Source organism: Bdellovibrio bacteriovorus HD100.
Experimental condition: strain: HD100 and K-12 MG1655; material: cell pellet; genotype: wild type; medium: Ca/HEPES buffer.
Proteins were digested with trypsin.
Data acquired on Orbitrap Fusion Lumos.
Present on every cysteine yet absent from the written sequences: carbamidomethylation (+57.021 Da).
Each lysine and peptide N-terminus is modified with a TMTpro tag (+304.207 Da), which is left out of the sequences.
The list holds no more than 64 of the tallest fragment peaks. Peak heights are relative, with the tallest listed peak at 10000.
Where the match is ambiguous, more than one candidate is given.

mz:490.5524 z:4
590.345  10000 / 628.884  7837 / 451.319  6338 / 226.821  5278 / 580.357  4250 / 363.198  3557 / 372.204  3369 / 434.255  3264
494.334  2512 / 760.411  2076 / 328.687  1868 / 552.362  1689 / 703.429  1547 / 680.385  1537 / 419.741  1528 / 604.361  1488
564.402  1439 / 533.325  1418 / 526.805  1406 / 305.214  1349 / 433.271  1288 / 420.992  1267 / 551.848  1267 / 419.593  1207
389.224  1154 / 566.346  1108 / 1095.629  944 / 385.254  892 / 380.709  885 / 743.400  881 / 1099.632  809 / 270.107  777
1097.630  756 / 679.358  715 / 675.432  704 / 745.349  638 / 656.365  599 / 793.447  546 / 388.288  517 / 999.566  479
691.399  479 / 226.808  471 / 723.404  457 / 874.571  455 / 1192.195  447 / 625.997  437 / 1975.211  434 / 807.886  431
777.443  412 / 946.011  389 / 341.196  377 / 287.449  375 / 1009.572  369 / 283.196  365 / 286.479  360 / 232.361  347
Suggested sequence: EVGIPGDLGKPIR
Confidence: 99%
Calculated monoisotopic mass: 1958.1810 Da | Precursor error: -0.3 ppm | Matched intensity: 43% | Cleavages seen: 9 of 12 | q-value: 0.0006 | Stretches of unproven order: G9-K10, P11-R13
Identified fragments:
b3 590.345
y9^2 628.884
y8^2 580.357
b1 434.255
y6^2 494.334
b4 703.429
b2 533.325
intact tag 305.214
y7^2 551.848
y9^3 419.593
y3 385.254
internal PGD 270.107
a4 675.432
y5 874.571